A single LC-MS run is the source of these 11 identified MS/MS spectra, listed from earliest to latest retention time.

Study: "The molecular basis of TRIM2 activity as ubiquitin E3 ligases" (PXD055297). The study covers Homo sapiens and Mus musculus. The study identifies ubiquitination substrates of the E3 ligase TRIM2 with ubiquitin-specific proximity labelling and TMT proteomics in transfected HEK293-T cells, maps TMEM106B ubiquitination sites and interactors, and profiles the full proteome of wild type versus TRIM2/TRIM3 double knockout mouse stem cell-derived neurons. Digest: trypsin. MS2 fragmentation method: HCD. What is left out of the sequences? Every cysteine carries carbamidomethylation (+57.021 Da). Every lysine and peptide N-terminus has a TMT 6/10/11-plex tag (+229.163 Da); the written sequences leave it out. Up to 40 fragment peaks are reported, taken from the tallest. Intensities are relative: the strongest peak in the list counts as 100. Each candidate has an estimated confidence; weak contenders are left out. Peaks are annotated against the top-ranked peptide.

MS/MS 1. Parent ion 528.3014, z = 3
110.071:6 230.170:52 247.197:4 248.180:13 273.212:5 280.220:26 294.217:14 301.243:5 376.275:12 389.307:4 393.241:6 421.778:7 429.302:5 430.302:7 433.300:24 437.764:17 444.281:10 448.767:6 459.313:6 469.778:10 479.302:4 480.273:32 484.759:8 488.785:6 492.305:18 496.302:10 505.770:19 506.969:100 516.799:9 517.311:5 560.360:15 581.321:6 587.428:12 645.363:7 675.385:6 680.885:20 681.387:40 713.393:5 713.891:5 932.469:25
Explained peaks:
230.170	whole tag
294.217	b1++
376.275	y1
459.313	y2-CH4SO
480.273	b4++
506.969	precursor-CH4SO+++
560.360	y3-CH4SO
587.428	b1
675.385	y4-CH4SO
932.469	y6-CH4SO
Best match: KPCDTM(+15.99)K
Match confidence: probable, 90%
Chemical formula: C59[13C]12H122N13[15N]3O19S2 | Monoisotopic mass: 1581.8827 Da | Precursor error: -0.2 ppm | Explained intensity: 47% | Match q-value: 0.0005

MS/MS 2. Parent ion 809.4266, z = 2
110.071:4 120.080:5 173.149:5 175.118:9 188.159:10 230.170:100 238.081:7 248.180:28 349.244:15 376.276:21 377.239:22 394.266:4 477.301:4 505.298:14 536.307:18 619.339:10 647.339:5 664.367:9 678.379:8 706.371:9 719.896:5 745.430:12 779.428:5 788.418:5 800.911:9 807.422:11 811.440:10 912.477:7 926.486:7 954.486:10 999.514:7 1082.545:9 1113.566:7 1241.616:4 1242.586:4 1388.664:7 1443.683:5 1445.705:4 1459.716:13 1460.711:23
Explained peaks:
120.080	immonium F
230.170	whole tag
349.244	a1
376.276	y1
377.239	b1
477.301	a2
505.298	b2
536.307	y2
619.339	b3
647.339	y3-NH3
664.367	y3
678.379	a4
706.371	b4
779.428	a5
800.911	precursor-NH3++
807.422	b5
811.440	y4
912.477	y5
954.486	b6
999.514	y6
1082.545	b7
1113.566	y7
1241.616	y8
1242.586	b8
Best match: FQNSTFQCK
Match confidence: secure, 99%
Chemical formula: C66[13C]8H114N16[15N]2O20S | Monoisotopic mass: 1616.8387 Da | Precursor error: -0.0 ppm | Explained intensity: 69% | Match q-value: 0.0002

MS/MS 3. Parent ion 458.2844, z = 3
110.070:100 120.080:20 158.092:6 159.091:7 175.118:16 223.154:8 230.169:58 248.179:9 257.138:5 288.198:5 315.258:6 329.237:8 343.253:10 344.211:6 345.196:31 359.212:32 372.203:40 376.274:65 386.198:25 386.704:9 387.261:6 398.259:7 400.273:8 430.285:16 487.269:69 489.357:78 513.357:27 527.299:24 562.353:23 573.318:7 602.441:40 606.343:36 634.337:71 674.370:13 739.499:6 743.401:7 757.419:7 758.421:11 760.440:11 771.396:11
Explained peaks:
110.070	immonium H
120.080	immonium F
230.169	whole tag
359.212	b1
376.274	y1
386.198	b4++
487.269	b2
489.357	y2
602.441	y3
606.343	a3
634.337	b3
739.499	y4
743.401	a4
771.396	b4
Best match: EQFHLLK
Match confidence: secure, 99%
Chemical formula: C59[13C]8H107N13[15N]2O15 | Monoisotopic mass: 1371.8280 Da | Precursor error: +2.4 ppm | Explained intensity: 66% | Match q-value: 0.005

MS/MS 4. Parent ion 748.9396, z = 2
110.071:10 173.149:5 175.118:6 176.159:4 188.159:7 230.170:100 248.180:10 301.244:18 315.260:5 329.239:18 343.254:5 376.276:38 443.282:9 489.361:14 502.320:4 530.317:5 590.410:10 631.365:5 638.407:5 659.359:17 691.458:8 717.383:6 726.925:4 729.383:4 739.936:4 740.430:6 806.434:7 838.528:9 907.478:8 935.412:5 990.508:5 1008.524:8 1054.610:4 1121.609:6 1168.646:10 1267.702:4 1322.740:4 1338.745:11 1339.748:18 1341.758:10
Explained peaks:
230.170	whole tag
301.244	a1
329.239	b1
376.276	y1
443.282	b2
489.361	y2
502.320	a3
530.317	b3
590.410	y3
631.365	a4
659.359	b4
691.458	y4
739.936	precursor-H2O++
740.430	precursor-NH3++
806.434	b5
838.528	y5
907.478	b6
990.508	b7-H2O
1008.524	b7
1054.610	y7
1121.609	b8
1168.646	y8
Best match: VNSEFTTLK
Match confidence: secure, 99%
Chemical formula: C62[13C]8H115N13[15N]2O20 | Monoisotopic mass: 1495.8652 Da | Precursor error: -0.4 ppm | Explained intensity: 72% | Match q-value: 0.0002

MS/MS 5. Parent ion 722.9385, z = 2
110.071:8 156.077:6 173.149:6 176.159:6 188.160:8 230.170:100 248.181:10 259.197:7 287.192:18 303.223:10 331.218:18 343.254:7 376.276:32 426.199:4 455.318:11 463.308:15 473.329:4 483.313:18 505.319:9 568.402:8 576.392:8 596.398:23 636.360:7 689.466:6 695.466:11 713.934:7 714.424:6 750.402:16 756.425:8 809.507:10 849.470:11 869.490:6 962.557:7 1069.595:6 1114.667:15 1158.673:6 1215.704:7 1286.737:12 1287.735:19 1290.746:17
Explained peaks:
230.170	whole tag
259.197	a1
287.192	b1
376.276	y1
455.318	a3
483.313	b3
505.319	y2
568.402	a4
596.398	b4
636.360	y3
695.466	b5
713.934	precursor-H2O++
714.424	precursor-NH3++
750.402	y4
809.507	b6
849.470	y5
962.557	y6
1069.595	b8
1158.673	y8
Best match: GPVLVNMEK
Match confidence: probable, 90%
Chemical formula: C59[13C]8H115N13[15N]2O17S | Monoisotopic mass: 1443.8525 Da | Precursor error: +6.9 ppm | Explained intensity: 61% | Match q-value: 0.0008

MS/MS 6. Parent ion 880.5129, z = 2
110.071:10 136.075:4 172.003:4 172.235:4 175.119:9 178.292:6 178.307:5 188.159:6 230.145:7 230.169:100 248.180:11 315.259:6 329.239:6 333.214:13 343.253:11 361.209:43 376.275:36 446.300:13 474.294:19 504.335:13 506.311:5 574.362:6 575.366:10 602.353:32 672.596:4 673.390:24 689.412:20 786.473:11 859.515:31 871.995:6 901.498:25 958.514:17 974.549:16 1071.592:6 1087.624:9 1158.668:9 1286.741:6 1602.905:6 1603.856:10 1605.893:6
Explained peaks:
230.169	whole tag
333.214	a1
361.209	b1
376.275	y1
446.300	a2
474.294	b2
504.335	y2
574.362	a3
575.366	y3
602.353	b3
673.390	b4
689.412	y4
786.473	b5
859.515	y6
871.995	precursor-NH3++
901.498	b6
958.514	b7
974.549	y7
1071.592	b8
1087.624	y8
1158.668	y9
1286.741	y10
Best match: MIQAIDGINAQK
Match confidence: secure, 99%
Chemical formula: C71[13C]8H136N18[15N]2O22S | Monoisotopic mass: 1759.0068 Da | Precursor error: +2.5 ppm | Explained intensity: 80% | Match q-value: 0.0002

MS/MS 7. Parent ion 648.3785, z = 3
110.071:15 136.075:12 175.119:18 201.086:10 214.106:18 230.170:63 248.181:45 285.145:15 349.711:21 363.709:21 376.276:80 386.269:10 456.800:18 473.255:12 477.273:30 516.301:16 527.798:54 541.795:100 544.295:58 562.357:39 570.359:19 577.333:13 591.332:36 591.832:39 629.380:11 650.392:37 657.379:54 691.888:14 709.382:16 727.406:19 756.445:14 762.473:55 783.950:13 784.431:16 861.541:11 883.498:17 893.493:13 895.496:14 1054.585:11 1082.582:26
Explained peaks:
230.170	whole tag
363.709	b4++
376.276	y1
386.269	b1
477.273	b6++
541.795	b7++
562.357	y2
591.332	b8++
591.832	b8++ M+1
709.382	b4-NH3
762.473	y4
784.431	b11++
861.541	y5
1054.585	a7
1082.582	b7
Best match: RPNEINEVLSWK
Match confidence: secure, 99%
Chemical formula: C82[13C]8H145N21[15N]2O24 | Monoisotopic mass: 1942.1042 Da | Precursor error: +4.9 ppm | Explained intensity: 50% | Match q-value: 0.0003

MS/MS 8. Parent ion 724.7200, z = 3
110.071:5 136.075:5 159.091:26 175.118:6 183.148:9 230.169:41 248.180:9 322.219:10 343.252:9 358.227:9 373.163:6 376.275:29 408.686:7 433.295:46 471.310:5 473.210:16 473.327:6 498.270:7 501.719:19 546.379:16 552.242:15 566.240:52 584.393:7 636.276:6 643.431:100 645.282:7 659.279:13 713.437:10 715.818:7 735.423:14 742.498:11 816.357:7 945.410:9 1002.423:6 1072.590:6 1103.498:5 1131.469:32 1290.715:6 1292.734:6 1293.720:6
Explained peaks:
110.071	immonium H
159.091	immonium W
230.169	whole tag
322.219	y4++
373.163	b4++
376.275	y1
408.686	b5++
433.295	y2
473.210	b6++
498.270	b2
501.719	b7++
546.379	y3
566.240	b8++
643.431	y4
659.279	b9++
715.818	b10++
742.498	y5
816.357	b5
945.410	b6
1002.423	b7
1131.469	b8
Best match: MHCSAEGEWLVPIGK
Match confidence: secure, 99%
Chemical formula: C91[13C]8H156N22[15N]2O26S2 | Monoisotopic mass: 2171.1273 Da | Precursor error: +5.0 ppm | Explained intensity: 76% | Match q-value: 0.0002

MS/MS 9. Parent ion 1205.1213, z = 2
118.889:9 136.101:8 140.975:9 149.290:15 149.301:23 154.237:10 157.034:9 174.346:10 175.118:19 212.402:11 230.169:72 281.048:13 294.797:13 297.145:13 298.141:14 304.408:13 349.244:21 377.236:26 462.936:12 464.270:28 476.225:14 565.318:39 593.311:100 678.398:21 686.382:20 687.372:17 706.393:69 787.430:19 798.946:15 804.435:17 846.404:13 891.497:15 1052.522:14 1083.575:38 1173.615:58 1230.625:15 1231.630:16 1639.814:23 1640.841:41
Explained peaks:
175.118	y1
230.169	whole tag
298.141	int PAE
349.244	a1
377.236	b1
464.270	b2
565.318	a3
593.311	b3
678.398	a4
686.382	y6
706.393	b4
787.430	y7
1083.575	y11
Best match: FSELPTQM(+15.99)FPAGATPAEITR
Match confidence: probable, 90%
Chemical formula: C105[13C]4H170N25[15N]O33S | Monoisotopic mass: 2408.2249 Da | Precursor error: +1.3 ppm | Explained intensity: 53% | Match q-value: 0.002

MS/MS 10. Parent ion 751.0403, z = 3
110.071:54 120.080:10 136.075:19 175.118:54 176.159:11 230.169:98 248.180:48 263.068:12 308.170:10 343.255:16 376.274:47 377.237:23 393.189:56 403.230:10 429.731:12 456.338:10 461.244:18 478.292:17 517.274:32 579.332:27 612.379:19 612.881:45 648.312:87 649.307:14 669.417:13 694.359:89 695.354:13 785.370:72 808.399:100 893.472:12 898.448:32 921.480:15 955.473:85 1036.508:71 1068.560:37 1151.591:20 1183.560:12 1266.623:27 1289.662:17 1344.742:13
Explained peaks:
110.071	immonium H
120.080	immonium F
175.118	y1
230.169	whole tag
263.068	int DM(+15.99)
308.170	int GLH
377.237	b1
393.189	y6++
403.230	y3
478.292	b2
517.274	y4
579.332	b3
648.312	y5
694.359	b4
785.370	y6
808.399	b5
898.448	y7
921.480	b6
955.473	y8
1036.508	b7
1068.560	y9
1151.591	y10-CH4SO
1183.560	b8
1266.623	y11-CH4SO
1289.662	b10-CH4SO
Best match: FTTDNLDM(+15.99)LGLHMNVER
Match confidence: secure, 99%
Chemical formula: C93[13C]4H156N25[15N]O31S2 | Monoisotopic mass: 2250.0976 Da | Precursor error: +0.7 ppm | Explained intensity: 78% | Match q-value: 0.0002

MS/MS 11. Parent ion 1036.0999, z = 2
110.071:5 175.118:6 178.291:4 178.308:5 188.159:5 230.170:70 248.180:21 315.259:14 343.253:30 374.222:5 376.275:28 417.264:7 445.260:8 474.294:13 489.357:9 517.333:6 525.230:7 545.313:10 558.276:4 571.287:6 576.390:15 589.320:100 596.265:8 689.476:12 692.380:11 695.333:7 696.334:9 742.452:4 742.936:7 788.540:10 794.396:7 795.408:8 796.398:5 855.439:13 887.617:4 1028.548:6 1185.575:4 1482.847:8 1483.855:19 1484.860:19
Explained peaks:
230.170	whole tag
315.259	a1
343.253	b1
376.275	y1
474.294	b2
489.357	y2
525.230	int PPSNE
576.390	y3
589.320	b3
596.265	int PPSNEA
689.476	y4
788.540	y5
887.617	y6
Best match: LMDPPSNEAVVLSIK
Match confidence: secure, 99%
Chemical formula: C87[13C]8H161N19[15N]2O27S | Monoisotopic mass: 2070.1801 Da | Precursor error: +2.5 ppm | Explained intensity: 60% | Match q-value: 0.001